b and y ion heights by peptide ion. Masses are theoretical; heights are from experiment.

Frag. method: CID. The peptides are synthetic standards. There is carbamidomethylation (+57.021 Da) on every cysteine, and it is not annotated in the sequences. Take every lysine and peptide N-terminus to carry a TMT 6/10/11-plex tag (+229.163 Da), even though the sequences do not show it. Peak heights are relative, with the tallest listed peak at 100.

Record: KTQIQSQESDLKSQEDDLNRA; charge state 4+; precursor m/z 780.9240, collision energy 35
294.218 Th / 2 (b1^2)
344.742 Th / 4 (b2^2)
360.199 Th / 2 (y3)
408.771 Th / 24 (b3^2)
465.313 Th / 14 (b4^2)
473.283 Th / 35 (y4)
506.609 Th / 1 (y11^3)
529.342 Th / 24 (b5^2)
572.858 Th / 12 (b6^2)
573.962 Th / 2 (y13^3)
587.428 Th / 7 (b1)
588.310 Th / 35 (y5)
616.976 Th / 3 (y14^3)
636.887 Th / 19 (b7^2)
659.662 Th / 2 (y15^3)
688.476 Th / 4 (b2)
692.075 Th / 31 (b12^3)
701.409 Th / 30 (b8^2)
702.868 Th / 7 (y10^2)
703.337 Th / 11 (y6)
721.086 Th / 9 (b13^3)
731.359 Th / 19 (y17^3)
744.925 Th / 19 (b9^2)
759.410 Th / 100 (y11^2)
763.772 Th / 59 (b14^3)
769.054 Th / 1 (y18^3)
802.438 Th / 73 (b10^2)
806.786 Th / 7 (b15^3)
816.534 Th / 10 (b3)
832.380 Th / 5 (y7)
845.423 Th / 53 (y20^3)
858.980 Th / 4 (b11^2)
860.439 Th / 23 (y13^2)
883.471 Th / 88 (b17^3)
921.166 Th / 6 (b18^3)
924.960 Th / 11 (y14^2)
929.618 Th / 8 (b4)
959.180 Th / 13 (b19^3)
960.438 Th / 5 (y8)
988.990 Th / 88 (y15^2)
1032.506 Th / 25 (y16^2)
1037.609 Th / 4 (b12^2)
1047.470 Th / 13 (y9)
1057.677 Th / 6 (b5)
1096.535 Th / 8 (y17^2)
1144.709 Th / 4 (b6)
1145.155 Th / 2 (b14^2)
1153.077 Th / 10 (y18^2)
1209.676 Th / 1 (b15^2)
1217.106 Th / 3 (y19^2)
1267.630 Th / 3 (y20^2)
1401.810 Th / 1 (b8)
1404.728 Th / 4 (y10)
1603.869 Th / 2 (b10)

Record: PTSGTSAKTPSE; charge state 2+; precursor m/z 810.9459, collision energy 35
332.145 Th / 1 (y3)
428.271 Th / 7 (b2)
433.193 Th / 2 (y4)
474.764 Th / 1 (y7^2)
515.303 Th / 8 (b3)
553.798 Th / 3 (y9^2)
572.324 Th / 9 (b4)
594.853 Th / 58 (b8^2)
597.314 Th / 3 (y10^2)
645.377 Th / 100 (b9^2)
647.838 Th / 3 (y11^2)
673.372 Th / 14 (b5)
693.903 Th / 5 (b10^2)
737.419 Th / 75 (b11^2)
760.404 Th / 11 (b6)
790.451 Th / 25 (y5)
831.441 Th / 4 (b7)
861.488 Th / 11 (y6)
948.520 Th / 9 (y7)
1049.568 Th / 3 (y8)
1106.589 Th / 9 (y9)
1188.699 Th / 5 (b8)
1193.621 Th / 7 (y10)
1289.747 Th / 5 (b9)
1294.669 Th / 3 (y11)

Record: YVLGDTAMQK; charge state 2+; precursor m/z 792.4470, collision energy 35
376.276 Th / 22 (y1)
393.234 Th / 49 (b1)
492.302 Th / 59 (b2)
504.334 Th / 19 (y2)
546.800 Th / 1 (y8^2)
605.386 Th / 48 (b3)
635.375 Th / 19 (y3)
662.407 Th / 13 (b4)
706.412 Th / 17 (y4)
777.434 Th / 100 (b5)
807.460 Th / 84 (y5)
878.482 Th / 11 (b6)
922.487 Th / 14 (y6)
949.519 Th / 13 (b7)
979.508 Th / 62 (y7)
1080.560 Th / 13 (b8)
1092.592 Th / 55 (y8)
1191.661 Th / 34 (y9)
1208.618 Th / 19 (b9)

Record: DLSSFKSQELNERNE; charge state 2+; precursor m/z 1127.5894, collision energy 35
345.197 Th / 4 (b1)
418.204 Th / 3 (y3)
458.281 Th / 2 (b2)
545.313 Th / 2 (b3)
547.247 Th / 2 (y4)
632.345 Th / 2 (b4)
661.290 Th / 3 (y5)
738.386 Th / 2 (y10^2)
740.906 Th / 2 (b9^2)
774.374 Th / 13 (y6)
779.414 Th / 1 (b5)
797.448 Th / 2 (b10^2)
811.920 Th / 3 (y11^2)
854.470 Th / 4 (b11^2)
855.436 Th / 5 (y12^2)
898.952 Th / 4 (y13^2)
903.417 Th / 4 (y7)
918.991 Th / 4 (b12^2)
955.495 Th / 100 (y14^2)
997.041 Th / 13 (b13^2)
1031.475 Th / 4 (y8)
1054.063 Th / 25 (b14^2)
1118.507 Th / 8 (y9)
1136.672 Th / 5 (b6)
1223.704 Th / 2 (b7)
1351.762 Th / 4 (b8)
1475.765 Th / 4 (y10)
1480.805 Th / 9 (b9)
1593.889 Th / 2 (b10)
1622.834 Th / 3 (y11)
1707.932 Th / 2 (b11)
1709.866 Th / 3 (y12)
1796.898 Th / 3 (y13)
1836.974 Th / 5 (b12)
1909.982 Th / 4 (y14)

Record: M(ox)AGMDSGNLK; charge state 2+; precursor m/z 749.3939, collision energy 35
376.276 Th / 100 (y1)
377.206 Th / 48 (b1)
448.243 Th / 22 (b2)
489.360 Th / 48 (y2)
505.264 Th / 17 (b3)
561.295 Th / 4 (y9^2)
603.403 Th / 26 (y3)
636.305 Th / 26 (b4)
660.424 Th / 52 (y4)
838.364 Th / 9 (b6)
862.483 Th / 43 (y6)
895.385 Th / 4 (b7)
993.524 Th / 22 (y7)
1009.428 Th / 26 (b8)
1050.545 Th / 65 (y8)
1121.582 Th / 96 (y9)
1122.512 Th / 65 (b9)

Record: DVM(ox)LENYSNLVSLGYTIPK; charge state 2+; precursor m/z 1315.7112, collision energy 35
376.276 Th / 4 (y1)
444.266 Th / 4 (b2)
473.328 Th / 100 (y2)
586.413 Th / 11 (y3)
591.301 Th / 4 (b3)
687.460 Th / 11 (y4)
704.385 Th / 4 (b4)
833.428 Th / 11 (b5)
850.524 Th / 9 (y5)
907.545 Th / 38 (y6)
947.471 Th / 11 (b6)
1020.629 Th / 13 (y7)
1107.661 Th / 49 (y8)
1110.534 Th / 16 (b7)
1197.566 Th / 9 (b8)
1206.729 Th / 18 (y9)
1424.693 Th / 20 (b10)
1433.857 Th / 9 (y11)
1520.889 Th / 11 (y12)
1523.761 Th / 38 (b11)
1610.793 Th / 9 (b12)
1683.952 Th / 7 (y13)
1723.877 Th / 7 (b13)
1780.899 Th / 7 (b14)
1797.995 Th / 9 (y14)
1927.037 Th / 4 (y15)
1943.962 Th / 7 (b15)